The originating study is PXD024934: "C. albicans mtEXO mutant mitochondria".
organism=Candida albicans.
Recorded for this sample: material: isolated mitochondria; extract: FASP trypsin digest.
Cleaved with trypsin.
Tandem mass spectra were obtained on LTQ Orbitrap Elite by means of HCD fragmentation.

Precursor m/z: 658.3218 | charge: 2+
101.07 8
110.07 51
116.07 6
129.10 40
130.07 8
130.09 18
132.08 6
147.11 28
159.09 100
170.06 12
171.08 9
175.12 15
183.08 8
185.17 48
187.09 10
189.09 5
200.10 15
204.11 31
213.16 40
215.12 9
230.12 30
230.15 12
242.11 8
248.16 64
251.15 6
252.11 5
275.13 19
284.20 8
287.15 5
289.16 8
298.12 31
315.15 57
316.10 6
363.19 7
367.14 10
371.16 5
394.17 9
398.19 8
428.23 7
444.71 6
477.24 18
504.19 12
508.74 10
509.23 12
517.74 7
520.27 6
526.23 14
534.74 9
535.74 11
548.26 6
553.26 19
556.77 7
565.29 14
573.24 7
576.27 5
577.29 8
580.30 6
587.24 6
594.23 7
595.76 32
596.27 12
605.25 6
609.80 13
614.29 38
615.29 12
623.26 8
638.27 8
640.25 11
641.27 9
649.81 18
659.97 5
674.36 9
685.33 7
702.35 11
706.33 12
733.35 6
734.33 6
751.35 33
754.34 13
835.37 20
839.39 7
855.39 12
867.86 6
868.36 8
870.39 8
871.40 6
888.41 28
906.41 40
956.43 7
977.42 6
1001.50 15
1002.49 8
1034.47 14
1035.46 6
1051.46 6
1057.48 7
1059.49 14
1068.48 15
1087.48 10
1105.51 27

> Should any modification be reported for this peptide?
No modification to report.

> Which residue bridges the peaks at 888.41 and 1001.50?
The two peaks differ by 113.09; this matches leucine or isoleucine (L/I), residue mass 113.08.

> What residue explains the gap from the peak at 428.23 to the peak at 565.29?
The gap comes to 137.06. The residue that fits is histidine (H), residue mass 137.06.

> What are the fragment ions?
y1 = 147.11, y2 = 248.16, y3 = 363.19, y4 = 477.24, y5 = 614.29, y6 = 751.35, y7 = 888.41, y7^2 = 444.71, y8 = 1001.50, b2 = 315.15, b3 = 428.23, b4 = 565.29, b5 = 702.35, b8 = 1068.48, b8^2 = 534.74, y1-18 = 129.10, y1-17 = 130.09, y2-18 = 230.15, y5-18 = 596.27, y6-18 = 733.35, y6-17 = 734.33, y7-18 = 870.39, y9-17^2 = 556.77, b2-17 = 298.12, b4-17 = 548.26, b5-17 = 685.33, b8-17 = 1051.46, b8-17^2 = 526.23, b9-18^2 = 576.27, a2 = 287.15, a5 = 674.36, precursor-17^2 = 649.81, internal IH = 251.15, internal HN = 252.11, internal HH = 275.13, internal HND = 367.14, imm Q = 101.07, imm H = 110.07, imm W = 159.09

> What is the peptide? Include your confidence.
WQIHHHNDTK - almost certain, 99%